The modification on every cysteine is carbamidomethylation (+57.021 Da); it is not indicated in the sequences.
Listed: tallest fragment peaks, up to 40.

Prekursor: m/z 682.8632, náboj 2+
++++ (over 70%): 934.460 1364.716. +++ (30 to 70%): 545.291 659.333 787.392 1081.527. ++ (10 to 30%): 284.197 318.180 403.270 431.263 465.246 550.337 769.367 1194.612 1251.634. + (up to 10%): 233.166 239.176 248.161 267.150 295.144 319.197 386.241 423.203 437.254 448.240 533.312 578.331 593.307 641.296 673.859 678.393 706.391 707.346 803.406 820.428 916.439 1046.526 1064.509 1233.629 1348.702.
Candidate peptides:
* IGLFFQNPEATK - 0.99
Modified residues: none; Chemical formula: C64H97N15O18; Calculated mass: 1363.7136 Da; Share of listed intensity explained: 91%; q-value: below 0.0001; From protein: YlbF family regulator (Amuc_1588, B2ULM1); Position in protein: 34-45; Observed mass: 1363.712 Da
Fragment annotation: {"248.161": "y2", "319.197": "y3", "448.240": "y4", "545.291": "y5", "659.333": "y6", "787.392": "y7", "934.460": "y8", "1081.527": "y9", "1194.612": "y10", "1251.634": "y11", "284.197": "b3", "431.263": "b4", "578.331": "b5", "706.391": "b6", "820.428": "b7", "1046.526": "b9", "1064.509": "y9-NH3", "1233.629": "y11-H2O", "803.406": "b7-NH3", "403.270": "a4", "550.337": "a5", "678.393": "a6", "673.859": "precursor-H2O++", "1364.716": "precursor", "267.150": "internal FF-CO", "295.144": "internal FF", "318.180": "internal GLF", "423.203": "internal FFQ", "465.246": "internal GLFF"}

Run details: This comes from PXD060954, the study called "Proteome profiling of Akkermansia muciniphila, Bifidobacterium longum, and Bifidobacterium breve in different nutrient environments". Sampled organism(s): Akkermansia muciniphila ATCC BAA-835. Sample conditions: strain: ATCC BAA-835; treatment: monoculture; medium: BHI base medium; material: cell pellet; time: 24 h. Enzyme used for proteolysis: trypsin. Measurements were performed with timsTOF Pro as the instrument.